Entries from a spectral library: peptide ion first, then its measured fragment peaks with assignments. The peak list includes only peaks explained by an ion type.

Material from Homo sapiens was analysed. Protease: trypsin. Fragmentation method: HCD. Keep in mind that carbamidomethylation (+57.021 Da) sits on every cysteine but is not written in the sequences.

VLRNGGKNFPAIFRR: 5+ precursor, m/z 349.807
112.087	28	immonium R-NH3
120.081	248	immonium F
175.118	215	y1
185.164	74	a2
239.646	14	y3++
243.145	25	int. GGK
253.825	67	y6+++
282.180	22	int. PAI
296.189	80	y4++
314.189	36	y2-NH3
331.707	222	y5++
371.719	111	y6-NH3++
380.234	999	y6++
385.191	45	int. RNGG
411.734	14	b8-NH3++
420.243	65	b8++
421.573	22	y11+++
441.255	30	int. LRNG
453.767	324	y7++
461.261	87	y3-NH3
466.276	152	b4-NH3
478.288	49	y3
493.773	29	b9++
494.275	30	b9++ isotope
502.276	50	y8-NH3++
502.773	51	y8-NH3++ isotope
510.789	464	y8++
574.348	67	y4-NH3
585.350	52	int. PAIFR
591.367	39	y4
645.381	80	y5-NH3
662.404	36	y5
725.435	34	b7
742.431	58	y6-NH3
759.457	50	y6
Estimated confidence: 0.99

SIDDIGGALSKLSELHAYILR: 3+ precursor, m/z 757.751
110.072	44	immonium H
173.129	999	a2
175.119	84	y1
183.113	11	b2-H2O
186.088	35	int. GGA
201.124	426	b2
203.067	11	int. DD-CO
216.135	72	int. SK
229.118	27	int. ID
231.061	41	int. DD
251.151	12	int. LH
271.176	47	y2-NH3
288.203	43	y2
298.140	24	b3-H2O
299.172	44	int. IGGA
311.208	13	int. LSK-H2O
316.151	152	b3
329.219	20	int. LSK
344.145	62	int. IDD
384.262	11	y3-NH3
386.727	83	y6++
401.169	11	int. DDIG
401.288	47	y3
413.167	100	b4-H2O
431.178	396	b4
443.268	35	y7++
516.267	85	a5
526.251	32	b5-H2O
544.262	30	b5
551.307	19	y9++
564.351	90	y4
607.849	22	y10++
635.388	161	y5
652.703	20	y18+++
671.897	47	y11++
691.045	61	y19+++
715.413	92	y12++
729.344	12	b8
751.749	15	parent-H2O+++
771.956	59	y13++
772.449	188	y6
807.474	29	y14++
835.984	79	y15++
855.489	30	y16-H2O++
864.495	422	y16++
885.531	64	y7
921.037	87	y17++
978.551	57	y18++
1014.575	37	y8
1027.060	15	y19-H2O++
1027.559	22	y19-NH3++
1036.067	199	y19++
1101.607	125	y9
1214.692	89	y10
1342.785	22	y11
1429.821	34	y12
Estimated confidence: 0.99

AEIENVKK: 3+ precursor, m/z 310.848
101.108	43	immonium K
102.056	782	immonium E
129.103	999	y1-H2O
130.087	353	y1-NH3
147.114	525	y1
173.093	886	a2
201.088	306	b2
257.199	75	y2-H2O
258.183	24	y2-NH3
275.210	390	y2
300.181	228	y5-H2O++
309.186	72	y5++
343.164	27	int. ENV
357.179	75	int. IEN
365.729	247	y6++
374.278	131	y3
421.245	251	y7-H2O++
471.259	40	int. ENVK
471.295	77	y4-NH3
488.322	400	y4
599.354	174	y5-H2O
617.366	852	y5
730.449	22	y6
Estimated confidence: 0.99